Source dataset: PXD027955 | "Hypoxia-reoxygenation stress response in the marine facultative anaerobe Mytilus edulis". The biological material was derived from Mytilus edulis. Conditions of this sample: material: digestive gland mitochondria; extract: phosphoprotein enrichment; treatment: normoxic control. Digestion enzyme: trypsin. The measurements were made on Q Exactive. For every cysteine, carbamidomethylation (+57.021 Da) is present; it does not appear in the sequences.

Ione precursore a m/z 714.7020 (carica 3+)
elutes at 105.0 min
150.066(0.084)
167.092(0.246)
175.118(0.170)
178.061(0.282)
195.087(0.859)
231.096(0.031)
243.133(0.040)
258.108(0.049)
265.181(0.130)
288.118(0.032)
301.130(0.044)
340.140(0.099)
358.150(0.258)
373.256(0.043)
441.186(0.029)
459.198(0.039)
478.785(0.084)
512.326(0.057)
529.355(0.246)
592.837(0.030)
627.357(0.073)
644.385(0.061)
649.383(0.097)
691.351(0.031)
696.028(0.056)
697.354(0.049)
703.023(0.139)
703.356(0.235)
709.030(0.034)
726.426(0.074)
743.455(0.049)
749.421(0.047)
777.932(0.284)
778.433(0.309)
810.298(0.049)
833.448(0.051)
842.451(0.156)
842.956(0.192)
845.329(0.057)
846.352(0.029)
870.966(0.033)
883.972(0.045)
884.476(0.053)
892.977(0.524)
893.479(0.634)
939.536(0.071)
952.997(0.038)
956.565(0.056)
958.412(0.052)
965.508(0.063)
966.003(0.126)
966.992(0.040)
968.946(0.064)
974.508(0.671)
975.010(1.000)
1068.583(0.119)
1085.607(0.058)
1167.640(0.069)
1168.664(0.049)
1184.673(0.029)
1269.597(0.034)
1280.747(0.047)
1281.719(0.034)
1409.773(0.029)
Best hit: GHYTEGAELVENVVDVVRR 99%
Modified residues: none
Error: -1.1 ppm
Explained intensity: 84%
Bond coverage: 13 of 18
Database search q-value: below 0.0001
Source protein: Tubulin beta chain (MEDL_33611, A0A8S3SIJ5)
Residues: 104-122
Organism: Mytilus edulis
Neutral mass: 2141.084 Da
Ion assignments: 167.092 a2, 175.118 y1, 195.087 b2, 231.096 int TE, 243.133 int EL, 258.108 int EGA, 265.181 y4++, 288.118 int TEG, 301.130 int HY, 340.140 b3-H2O, 358.150 b3, 441.186 b4-H2O, 459.198 b4, 478.785 y8++, 512.326 y4-NH3, 529.355 y4, 592.837 y10++, 627.357 y5-NH3, 644.385 y5, 649.383 y11++, 709.030 p-NH3+++, 726.426 y6-NH3, 743.455 y6, 749.421 y13++, 777.932 y14++, 778.433 y14++ isotope, 833.448 y15-H2O++, 842.451 y15++, 842.956 y15++ isotope, 883.972 y16-H2O++, 884.476 y16-H2O++ isotope, 892.977 y16++, 893.479 y16++ isotope, 939.536 y8-NH3, 956.565 y8, 965.508 y17-H2O++, 966.003 y17-NH3++, 974.508 y17++, 975.010 y17++ isotope, 1068.583 y9-NH3, 1085.607 y9, 1167.640 y10-NH3, 1184.673 y10, 1409.773 y12-NH3